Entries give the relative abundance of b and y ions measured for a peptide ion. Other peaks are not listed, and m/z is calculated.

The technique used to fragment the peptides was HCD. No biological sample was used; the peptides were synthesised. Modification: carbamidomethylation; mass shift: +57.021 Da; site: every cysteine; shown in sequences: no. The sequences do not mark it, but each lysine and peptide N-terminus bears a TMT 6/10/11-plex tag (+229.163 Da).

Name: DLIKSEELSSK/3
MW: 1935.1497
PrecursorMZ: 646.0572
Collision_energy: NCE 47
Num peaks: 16
345.197 100 b1
376.276 23 y1
458.281 66 b2
463.308 19 y2
464.815 7 b4^2
508.331 3 b5^2
550.340 23 y3
571.365 36 b3
572.853 12 b6^2
637.374 13 b7^2
663.424 10 y4
683.403 2 y8^2
792.466 8 y5
796.487 3 y10^2
921.509 5 y6
1008.541 9 y7

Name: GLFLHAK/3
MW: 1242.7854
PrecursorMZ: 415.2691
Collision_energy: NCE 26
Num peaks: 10
292.690 62 y3^2
349.232 3 y4^2
376.276 31 y1
399.247 27 b5^2
400.276 12 b2
434.766 6 b6^2
447.313 100 y2
547.344 47 b3
584.372 17 y3
660.428 62 b4

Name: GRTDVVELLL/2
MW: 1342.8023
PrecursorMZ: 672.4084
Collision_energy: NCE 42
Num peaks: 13
132.102 4 y1
245.186 8 y2
379.722 17 b5^2
429.256 20 b6^2
443.293 2 b2
493.777 100 b7^2
550.319 16 b8^2
606.861 2 b9^2
659.367 14 b4
758.436 6 b5
857.504 5 b6
986.547 24 b7
1099.631 3 b8

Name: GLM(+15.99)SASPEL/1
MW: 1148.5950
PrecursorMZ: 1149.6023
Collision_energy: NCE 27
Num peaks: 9
287.192 2 b1
358.197 8 y3
400.276 12 b2
445.229 2 y4
547.311 12 b3
634.343 10 b4
705.380 39 b5
792.412 100 b6
1018.508 20 b8

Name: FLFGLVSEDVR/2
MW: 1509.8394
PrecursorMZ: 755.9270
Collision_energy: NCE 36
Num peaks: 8
175.119 22 y1
274.187 100 y2
377.239 22 b1
389.214 4 y3
490.323 12 b2
637.391 4 b3
694.413 6 b4
807.497 4 b5

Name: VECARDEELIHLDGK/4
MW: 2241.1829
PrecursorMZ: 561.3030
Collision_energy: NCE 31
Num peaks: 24
331.208 2 y4^2
376.276 2 y1
399.737 16 y5^2
423.229 1 b5^2
433.297 22 y2
456.279 1 y6^2
458.281 2 b2
480.742 2 b6^2
512.821 1 y7^2
527.935 34 b11^3
545.263 2 b7^2
548.324 50 y3
565.629 7 b12^3
577.343 1 y8^2
595.644 1 y13^3
603.972 17 b13^3
609.785 14 b8^2
661.408 31 y4
666.327 44 b9^2
699.377 2 y10^2
722.869 100 b10^2
791.398 13 b11^2
798.467 3 y5
1331.646 2 b9

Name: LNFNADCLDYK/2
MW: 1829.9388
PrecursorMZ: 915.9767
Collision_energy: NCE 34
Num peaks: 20
343.254 33 b1
376.276 26 y1
457.297 26 b2
539.339 100 y2
604.366 13 b3
654.366 12 y3
718.409 13 b4
767.450 5 y4
789.446 8 b5
904.473 29 b6
927.481 25 y5
1042.508 7 y6
1064.503 5 b7
1113.545 6 y7
1177.587 4 b8
1227.588 7 y8
1292.614 30 b9
1374.656 4 y9
1455.678 3 b10
1488.699 8 y10

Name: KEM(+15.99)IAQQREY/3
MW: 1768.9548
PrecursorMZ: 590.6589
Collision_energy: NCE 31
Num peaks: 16
182.081 27 y1
294.218 33 b1^2
311.124 5 y2
358.739 100 b2^2
432.257 33 b3^2
467.225 13 y3
488.799 56 b4^2
524.317 71 b5^2
588.347 93 b6^2
595.283 16 y4
652.376 38 b7^2
723.342 27 y5
794.379 60 y6
907.463 27 y7
1054.499 15 y8
1183.541 7 y9

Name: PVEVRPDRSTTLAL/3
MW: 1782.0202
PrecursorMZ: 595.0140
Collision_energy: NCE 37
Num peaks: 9
132.102 11 y1
203.139 17 y2
405.755 17 b5^2
426.291 11 b2
511.795 17 b7^2
555.334 67 b3
614.854 100 y11^2
761.452 11 y7
973.531 11 y9

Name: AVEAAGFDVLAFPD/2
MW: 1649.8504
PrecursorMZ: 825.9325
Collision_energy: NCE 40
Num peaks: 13
231.098 75 y2
301.207 10 b1
378.166 6 y3
400.276 10 b2
529.318 24 b3
600.355 34 b4
671.393 38 b5
728.414 48 b6
875.482 9 b7
990.509 100 b8
1089.578 21 b9
1202.662 3 b10
1273.699 2 b11

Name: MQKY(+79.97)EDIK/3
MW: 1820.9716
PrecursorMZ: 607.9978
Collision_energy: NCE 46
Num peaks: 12
361.211 64 b1
376.276 89 y1
423.767 12 b3^2
489.269 36 b2
489.360 100 y2
545.282 1 b4^2
604.387 17 y3
609.803 3 b5^2
667.317 18 b6^2
733.429 11 y4
976.459 3 y5
1333.626 1 b6

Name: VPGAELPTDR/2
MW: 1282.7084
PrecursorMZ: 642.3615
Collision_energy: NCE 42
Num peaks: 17
175.119 100 y1
290.146 6 y2
329.239 89 b1
391.194 2 y3
426.291 1 b2
478.246 1 y9^2
483.313 4 b3
488.246 21 y4
554.350 6 b4
601.330 22 y5
683.393 17 b5
730.373 2 y6
796.477 5 b6
801.410 2 y7
858.432 6 y8
955.484 42 y9
1109.604 2 b9

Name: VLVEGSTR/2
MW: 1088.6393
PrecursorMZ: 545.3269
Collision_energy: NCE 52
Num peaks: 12
175.119 90 y1
276.167 12 y2
329.239 100 b1
363.199 5 y3
420.220 41 y4
442.323 99 b2
541.391 44 b3
549.263 5 y5
648.331 5 y6
670.434 12 b4
727.455 8 b5
761.415 9 y7

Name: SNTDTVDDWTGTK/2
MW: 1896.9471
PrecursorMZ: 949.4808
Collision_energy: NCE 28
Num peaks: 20
317.202 15 b1
376.276 32 y1
431.245 12 b2
477.323 10 y2
532.293 10 b3
534.345 37 y3
635.393 26 y4
647.320 85 b4
748.367 21 b5
821.472 100 y5
847.436 19 b6
936.499 68 y6
962.463 72 b7
1051.526 19 y7
1077.490 97 b8
1150.594 10 y8
1251.642 48 y9
1263.569 15 b9
1364.617 13 b10
1366.669 11 y10